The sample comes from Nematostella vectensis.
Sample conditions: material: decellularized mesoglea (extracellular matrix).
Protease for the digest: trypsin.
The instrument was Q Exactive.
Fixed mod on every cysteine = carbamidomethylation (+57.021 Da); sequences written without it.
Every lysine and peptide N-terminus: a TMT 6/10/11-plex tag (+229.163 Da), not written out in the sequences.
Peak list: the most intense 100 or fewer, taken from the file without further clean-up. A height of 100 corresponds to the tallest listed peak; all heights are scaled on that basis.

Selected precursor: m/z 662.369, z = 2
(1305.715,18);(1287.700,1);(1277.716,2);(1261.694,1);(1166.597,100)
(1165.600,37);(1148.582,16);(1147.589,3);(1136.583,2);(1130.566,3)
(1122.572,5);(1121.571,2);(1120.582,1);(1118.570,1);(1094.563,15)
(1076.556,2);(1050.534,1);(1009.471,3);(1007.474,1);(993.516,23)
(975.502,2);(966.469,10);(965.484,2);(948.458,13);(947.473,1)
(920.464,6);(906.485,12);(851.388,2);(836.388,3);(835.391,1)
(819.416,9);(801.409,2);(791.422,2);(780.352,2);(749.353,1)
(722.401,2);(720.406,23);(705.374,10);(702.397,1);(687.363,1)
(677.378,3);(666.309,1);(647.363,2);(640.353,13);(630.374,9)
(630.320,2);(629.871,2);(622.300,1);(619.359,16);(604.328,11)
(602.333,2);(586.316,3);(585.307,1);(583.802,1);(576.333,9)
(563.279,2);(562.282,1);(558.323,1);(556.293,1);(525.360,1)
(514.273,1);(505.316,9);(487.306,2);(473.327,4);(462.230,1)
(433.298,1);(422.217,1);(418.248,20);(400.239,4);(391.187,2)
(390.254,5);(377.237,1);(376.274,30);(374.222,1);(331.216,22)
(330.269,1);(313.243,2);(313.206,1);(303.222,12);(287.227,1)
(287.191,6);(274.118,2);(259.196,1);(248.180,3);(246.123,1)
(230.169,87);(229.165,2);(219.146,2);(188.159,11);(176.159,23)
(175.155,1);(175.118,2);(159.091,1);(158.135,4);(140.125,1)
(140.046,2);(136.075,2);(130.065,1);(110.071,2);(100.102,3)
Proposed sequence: TSWTNEK
Reliability: 0.99
Modifications: only the fixed ones
Theoretical neutral mass: 1322.7236 Da
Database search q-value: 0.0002
From protein: glutathione transferase (NEMVEDRAFT_v1g184426, A7S183)
Position in protein: 39-45
Species: Nematostella vectensis
Measured neutral mass: 1322.723 Da
Order not fixed by the main ion series: none
Peak labels: y_1 +K 376.274 | y_2 +E 505.316 | y_3 +N 619.359 | y_4 +T 720.406 | y_5 +W 906.485 | y_6 +S 993.516 | b_1 +T 331.216 | b_2 +S 418.248 | b_3 +W 604.328 | b_4 +T 705.374 | b_5 +N 819.416 | b_6 +E 948.458 | y_2-H2O 487.306 | y_3-NH3 602.333 | y_4-H2O 702.397 | y_6-H2O 975.502 | b_2-H2O 400.239 | b_3-H2O 586.316 | b_4-H2O 687.363 | b_5-H2O 801.409 | a_1 303.222 | a_2 390.254 | a_3 576.333 | a_4 677.378 | a_5 791.422 | a_6 920.464 | imm. W 159.091 | intact tag 230.169